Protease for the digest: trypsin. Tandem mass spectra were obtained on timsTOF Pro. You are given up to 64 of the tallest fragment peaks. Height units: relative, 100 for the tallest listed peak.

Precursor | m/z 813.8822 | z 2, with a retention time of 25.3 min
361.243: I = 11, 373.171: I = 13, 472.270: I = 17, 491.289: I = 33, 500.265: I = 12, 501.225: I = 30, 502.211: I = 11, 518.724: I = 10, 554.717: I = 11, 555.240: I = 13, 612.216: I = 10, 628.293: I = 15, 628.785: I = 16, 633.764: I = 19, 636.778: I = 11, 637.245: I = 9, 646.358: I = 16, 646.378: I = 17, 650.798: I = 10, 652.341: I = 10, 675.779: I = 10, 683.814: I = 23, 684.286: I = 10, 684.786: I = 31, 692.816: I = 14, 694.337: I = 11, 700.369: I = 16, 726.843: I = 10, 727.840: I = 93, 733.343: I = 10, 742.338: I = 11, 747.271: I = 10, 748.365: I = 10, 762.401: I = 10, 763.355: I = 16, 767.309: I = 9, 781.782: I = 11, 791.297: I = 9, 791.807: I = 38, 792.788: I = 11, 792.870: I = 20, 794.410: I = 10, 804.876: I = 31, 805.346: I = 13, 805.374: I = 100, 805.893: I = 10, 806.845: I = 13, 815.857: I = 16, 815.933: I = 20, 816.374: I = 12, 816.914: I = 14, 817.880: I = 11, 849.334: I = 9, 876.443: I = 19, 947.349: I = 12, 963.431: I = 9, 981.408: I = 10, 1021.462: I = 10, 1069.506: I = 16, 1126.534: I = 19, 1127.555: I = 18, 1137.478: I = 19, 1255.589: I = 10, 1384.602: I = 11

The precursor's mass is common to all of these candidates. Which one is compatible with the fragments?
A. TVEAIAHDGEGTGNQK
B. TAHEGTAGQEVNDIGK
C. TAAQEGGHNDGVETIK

Answer: C, TAAQEGGHNDGVETIK. Matching the b and y ions to the spectrum gives 2 for A, 2 for B and 12 for C.

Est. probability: 0.99
Peak identities: [(361.243, "y3"), (646.378, "y6"), (1069.506, "y10"), (1126.534, "y11"), (1255.589, "y12"), (628.293, "y12++"), (727.840, "y14++"), (763.355, "y15++"), (501.225, "b5"), (981.408, "b10"), (1137.478, "b12"), (633.764, "b13++"), (684.286, "b14++"), (472.270, "y4-H2O"), (683.814, "y13-NH3++"), (849.334, "b9-NH3"), (675.779, "b14-NH3++"), (804.876, "prec-H2O++"), (805.374, "prec-NH3++")]